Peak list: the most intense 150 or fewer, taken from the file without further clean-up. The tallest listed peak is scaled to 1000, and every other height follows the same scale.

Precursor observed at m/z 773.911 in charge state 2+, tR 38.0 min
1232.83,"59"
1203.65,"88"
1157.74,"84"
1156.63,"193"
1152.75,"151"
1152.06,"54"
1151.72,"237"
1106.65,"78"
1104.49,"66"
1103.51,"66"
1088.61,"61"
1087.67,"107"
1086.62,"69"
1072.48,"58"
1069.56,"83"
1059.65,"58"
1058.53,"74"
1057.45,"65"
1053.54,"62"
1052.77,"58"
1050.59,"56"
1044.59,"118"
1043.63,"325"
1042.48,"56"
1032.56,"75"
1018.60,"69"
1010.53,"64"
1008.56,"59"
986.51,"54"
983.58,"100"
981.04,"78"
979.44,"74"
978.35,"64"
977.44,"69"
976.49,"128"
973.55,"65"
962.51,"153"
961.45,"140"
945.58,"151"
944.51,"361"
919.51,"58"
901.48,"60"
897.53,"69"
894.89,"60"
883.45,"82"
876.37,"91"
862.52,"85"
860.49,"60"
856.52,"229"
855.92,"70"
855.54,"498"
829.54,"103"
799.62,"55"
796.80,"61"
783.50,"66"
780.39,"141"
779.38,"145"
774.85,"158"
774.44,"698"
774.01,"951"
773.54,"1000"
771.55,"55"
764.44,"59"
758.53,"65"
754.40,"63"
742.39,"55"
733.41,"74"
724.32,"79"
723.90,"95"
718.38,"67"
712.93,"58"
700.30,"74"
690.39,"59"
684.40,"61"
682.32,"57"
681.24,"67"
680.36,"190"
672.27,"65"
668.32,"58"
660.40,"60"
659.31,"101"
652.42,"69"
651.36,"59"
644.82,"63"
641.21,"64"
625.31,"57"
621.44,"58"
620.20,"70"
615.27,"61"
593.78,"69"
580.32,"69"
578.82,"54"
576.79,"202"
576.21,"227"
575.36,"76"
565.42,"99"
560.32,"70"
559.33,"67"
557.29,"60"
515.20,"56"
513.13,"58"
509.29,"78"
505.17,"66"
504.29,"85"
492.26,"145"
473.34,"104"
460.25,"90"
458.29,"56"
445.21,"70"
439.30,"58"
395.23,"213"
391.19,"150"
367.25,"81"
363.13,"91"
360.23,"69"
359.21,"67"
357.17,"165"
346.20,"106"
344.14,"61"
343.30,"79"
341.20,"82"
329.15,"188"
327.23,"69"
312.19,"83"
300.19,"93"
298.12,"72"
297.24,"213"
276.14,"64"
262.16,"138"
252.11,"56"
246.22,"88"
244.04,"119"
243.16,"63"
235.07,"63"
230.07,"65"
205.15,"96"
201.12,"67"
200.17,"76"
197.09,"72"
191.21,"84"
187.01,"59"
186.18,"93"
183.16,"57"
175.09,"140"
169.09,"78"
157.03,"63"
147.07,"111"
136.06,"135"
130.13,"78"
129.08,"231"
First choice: FGGELVDENILNVK (99%)
Mods: none
Formula: C69H111N17O23
Monoisotopic mass: 1545.8039 Da
Bonds covered: 11 of 13
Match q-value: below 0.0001
From protein: Peptidase S8 and S53 subtilisin kexin sedolisin (Nmar_0393, A9A590)
Location: 496-509
Protein's organism: Nitrosopumilus maritimus
Measured neutral mass: 1545.807 Da
Fragment matches: 129.08 [y1-H2O] | 147.07 [y1] | 205.15 [b2] | 244.04 [b3-H2O] | 246.22 [y2] | 262.16 [b3] | 360.23 [y3] | 391.19 [b4] | 473.34 [y4] | 504.29 [b5] | 575.36 [a6] | 718.38 [b7] | 829.54 [y7] | 944.51 [y8] | 945.58 [y8 13C] | 961.45 [b9] | 1043.63 [y9] | 1044.59 [y9 13C] | 1057.45 [b10-NH3] | 1156.63 [y10] | 1157.74 [y10 13C]

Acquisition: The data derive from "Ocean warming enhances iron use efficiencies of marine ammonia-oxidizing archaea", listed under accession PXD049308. Source species: Nitrosopumilus maritimus SCM1. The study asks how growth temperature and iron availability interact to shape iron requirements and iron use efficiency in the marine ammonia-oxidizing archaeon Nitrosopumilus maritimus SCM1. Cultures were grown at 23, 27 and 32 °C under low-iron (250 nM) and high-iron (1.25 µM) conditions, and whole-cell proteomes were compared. The sample: strain: SCM1; material: whole cells; medium: trace metal clean medium with 1 mM ammonia. The enzyme used for digestion was trypsin. Spectra were acquired on Orbitrap Fusion. Fragment m/z values are accurate only to about 0.5.